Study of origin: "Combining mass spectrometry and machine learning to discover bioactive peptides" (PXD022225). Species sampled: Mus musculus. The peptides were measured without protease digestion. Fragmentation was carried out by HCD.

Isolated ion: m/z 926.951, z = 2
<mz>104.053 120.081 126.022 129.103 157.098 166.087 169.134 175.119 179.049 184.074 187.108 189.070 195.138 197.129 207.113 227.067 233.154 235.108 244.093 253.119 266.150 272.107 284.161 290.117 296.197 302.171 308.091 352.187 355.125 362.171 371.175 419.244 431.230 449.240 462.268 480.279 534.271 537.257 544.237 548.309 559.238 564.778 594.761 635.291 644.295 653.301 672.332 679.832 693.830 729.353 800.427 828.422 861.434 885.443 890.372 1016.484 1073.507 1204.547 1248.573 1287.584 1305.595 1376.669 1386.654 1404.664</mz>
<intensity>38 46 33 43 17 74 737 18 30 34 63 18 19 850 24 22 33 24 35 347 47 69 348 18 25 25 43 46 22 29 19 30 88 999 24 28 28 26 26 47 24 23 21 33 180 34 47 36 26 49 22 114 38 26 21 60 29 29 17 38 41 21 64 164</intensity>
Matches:
  VGGTNDKGVGMGMTVPVSF 99%
PTMs: none
Calculated mass: 1851.8859 Da
Share of listed intensity explained: 87%
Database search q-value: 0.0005
Organism: Mus musculus
Neutral mass: 1851.887 Da
Stretches of unproven order: V1-G2, G3-D6
Ion assignments: y4 at 449.24, internal VP at 197.13, internal VP-28 at 169.13, internal PVS at 284.16, y2 at 253.12, b14-18^2 at 644.30, b15 at 1404.66, b9 at 828.42, y4-18 at 431.23, y1 at 166.09, internal GMT-18 at 272.11, b15-18 at 1386.65, internal VS at 187.11, b11 at 1016.48, b8 at 729.35, y5 at 548.31, b7 at 672.33, internal PVS-18 at 266.15, imm(F) at 120.08, y3 at 352.19, a2 at 129.10, b14 at 1305.60, imm(M) at 104.05, b14-18 at 1287.58, b14^2 at 653.30, b13 at 1204.55, b12 at 1073.51, b10 at 885.44, b12^2 at 537.26, b15-18^2 at 693.83, b6 at 544.24, internal VPV at 296.20, y2-18 at 235.11, a9 at 800.43, a15 at 1376.67, internal GMT at 290.12, internal GM at 189.07, b2 at 157.10